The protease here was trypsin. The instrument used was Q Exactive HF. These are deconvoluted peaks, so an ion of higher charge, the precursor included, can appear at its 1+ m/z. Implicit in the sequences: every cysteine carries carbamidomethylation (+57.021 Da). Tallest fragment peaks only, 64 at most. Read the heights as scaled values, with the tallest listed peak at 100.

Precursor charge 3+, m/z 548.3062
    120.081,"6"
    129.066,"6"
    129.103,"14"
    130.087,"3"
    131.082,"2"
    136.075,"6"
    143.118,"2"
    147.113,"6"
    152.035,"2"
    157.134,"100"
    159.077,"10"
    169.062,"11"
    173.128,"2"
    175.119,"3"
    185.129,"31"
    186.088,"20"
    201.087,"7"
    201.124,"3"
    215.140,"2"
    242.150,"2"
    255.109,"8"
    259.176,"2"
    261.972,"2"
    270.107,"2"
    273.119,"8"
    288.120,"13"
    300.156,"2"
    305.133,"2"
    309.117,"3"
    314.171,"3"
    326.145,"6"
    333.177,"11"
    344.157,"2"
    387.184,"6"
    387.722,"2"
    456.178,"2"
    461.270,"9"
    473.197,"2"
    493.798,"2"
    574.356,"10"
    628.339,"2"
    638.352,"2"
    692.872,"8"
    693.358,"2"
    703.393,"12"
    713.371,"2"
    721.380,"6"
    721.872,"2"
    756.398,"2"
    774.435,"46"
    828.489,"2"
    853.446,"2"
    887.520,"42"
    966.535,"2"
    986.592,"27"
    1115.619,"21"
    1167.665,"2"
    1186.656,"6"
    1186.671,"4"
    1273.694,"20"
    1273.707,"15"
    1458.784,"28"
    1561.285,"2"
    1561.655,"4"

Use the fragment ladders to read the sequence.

The precursor sits at m/z 548.3062 with charge 3+, so the neutral mass is 1641.897 Da.

From a start of water plus a proton (19.018), the y ions read from the C-terminal end:
y1 147.113: +128.095 = K
y ion 333.177: +186.064 = a gap that could be W, or A + D, or E + G
y ion 461.270: +128.093 = K
y ion 574.356: +113.086 = L/I
y ion 703.393: +129.037 = E
y ion 774.435: +71.042 = A
y ion 887.520: +113.085 = L/I
y ion 986.592: +99.072 = V
y ion 1115.619: +129.027 = E
y ion 1186.671: +71.052 = A
y ion 1273.694: +87.023 = S
y ion 1458.784: +185.090 = a gap that could be A + N, or G + Q
MH+ exceeds the last y ion by 184.12, corresponding to a gap that could be A + L/I

b ions read from the N-terminal end; the starting point is a proton (1.007):
b2 185.129: +184.122 = a gap that could be A + L/I
b3 242.150: +57.021 = G
b ion 756.398: +514.248 = residues not identified by this step

Given the precursor mass, the b ion at 242.150 and the y ion at 1273.694 break bonds that are 128.07 apart: Q

The steps fix [gap 184.122]GQSAEVLAELK[gap 186.064]K, where a mass stands for residues that they leave open. I and L are not distinguished.

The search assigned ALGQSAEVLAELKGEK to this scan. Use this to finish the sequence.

- AL: calculated 184.121, observed 184.122
- GE: calculated 186.064, observed 186.064
The whole peptide comes to 1641.894 Da, against 1641.897 measured.

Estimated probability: 99%
Annotated peaks: 157.134 (a2), 774.435 (y7), 887.520 (y8), 185.129 (b2), 1458.784 (y14), 986.592 (y9), 1115.619 (y10), 186.088 (int GQ), 1273.694 (y12), 129.103 (y1-H2O), 288.120 (int SAE), 703.393 (y6), 333.177 (y3), 574.356 (y5), 159.077 (int SA), 461.270 (y4), 273.119 (int GQS), 692.872 (y13-NH3++), 255.109 (int GQS-H2O), 201.087 (int AE), 147.113 (y1), 721.380 (y14-NH3++), 1186.671 (y11), 314.171 (int LAE), 130.087 (y1-NH3), 131.082 (int SA-CO), 756.398 (b8), 344.157 (int GQSA), 300.156 (int AEV), 387.722 (y7++), 242.150 (b3), 493.798 (y9++), 270.107 (int SAE-H2O)